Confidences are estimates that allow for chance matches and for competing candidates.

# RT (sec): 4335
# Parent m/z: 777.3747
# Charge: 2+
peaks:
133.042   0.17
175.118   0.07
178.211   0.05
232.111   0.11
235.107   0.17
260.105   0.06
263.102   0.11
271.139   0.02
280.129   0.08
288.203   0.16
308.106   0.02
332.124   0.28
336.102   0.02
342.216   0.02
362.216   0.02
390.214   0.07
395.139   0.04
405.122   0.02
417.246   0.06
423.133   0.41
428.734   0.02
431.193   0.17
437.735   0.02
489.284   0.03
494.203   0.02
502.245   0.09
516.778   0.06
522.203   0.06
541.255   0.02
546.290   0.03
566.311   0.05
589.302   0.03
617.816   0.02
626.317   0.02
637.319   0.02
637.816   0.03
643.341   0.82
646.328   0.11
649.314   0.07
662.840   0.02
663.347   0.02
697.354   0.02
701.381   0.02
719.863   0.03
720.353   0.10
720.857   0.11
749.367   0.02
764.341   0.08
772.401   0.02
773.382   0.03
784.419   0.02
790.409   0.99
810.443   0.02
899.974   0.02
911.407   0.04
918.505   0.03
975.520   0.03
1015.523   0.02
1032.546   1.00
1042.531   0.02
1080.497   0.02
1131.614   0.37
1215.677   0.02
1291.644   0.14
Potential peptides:
- DFC(+57.02)VK(+114.04)FPEEIR, 0.99
Modified residues: carbamidomethylation on C3 and a diglycine remnant of ubiquitin on K5
Mass error: +0.3 ppm
Bonds covered: 10 of 10
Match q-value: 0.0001
Source protein: Lateral signaling target protein 2 homolog (ZFYVE28, Q9HCC9)
Location: 83-93
Organism: Homo sapiens
Measured neutral mass: 1552.735 Da
Ion assignments:
133.042 → immonium C(cam)
175.118 → y1
232.111 → internal C(+57.02)V-CO
235.107 → a2
260.105 → internal C(+57.02)V
263.102 → b2
288.203 → y2
308.106 → internal FC(+57.02)
342.216 → internal VK(+114.04)
362.216 → internal K(+114.04)F-CO
390.214 → internal K(+114.04)F
395.139 → a3
405.122 → b3-H2O
417.246 → y3
423.133 → b3
489.284 → internal VK(+114.04)F
494.203 → a4
502.245 → internal C(+57.02)VK(+114.04)
516.778 → y7^2+
522.203 → b4
546.290 → y4
566.311 → y8^2+
626.317 → y5-NH3
637.319 → y9-H2O^2+
637.816 → y9-NH3^2+
643.341 → y5
646.328 → y9^2+
649.314 → internal FC(+57.02)VK(+114.04)
719.863 → y10^2+
764.341 → b5
772.401 → y6-H2O
773.382 → y6-NH3
790.409 → y6
911.407 → b6
1015.523 → y7-NH3
1032.546 → y7
1131.614 → y8
1291.644 → y9

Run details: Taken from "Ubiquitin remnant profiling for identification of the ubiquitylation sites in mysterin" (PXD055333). The sample derives from Homo sapiens. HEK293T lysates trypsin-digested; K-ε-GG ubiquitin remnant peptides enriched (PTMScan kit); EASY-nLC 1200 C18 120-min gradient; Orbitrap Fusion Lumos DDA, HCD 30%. Sample conditions: strain: HEK293T; material: cells; genotype: mysterin RING finger and RZ finger mutant (H4014N/H4509A) overexpression; extract: K-ε-GG ubiquitin remnant peptide enrichment. Peptides were generated by digestion with trypsin. MS/MS on Orbitrap Fusion Lumos, fragmentation by HCD.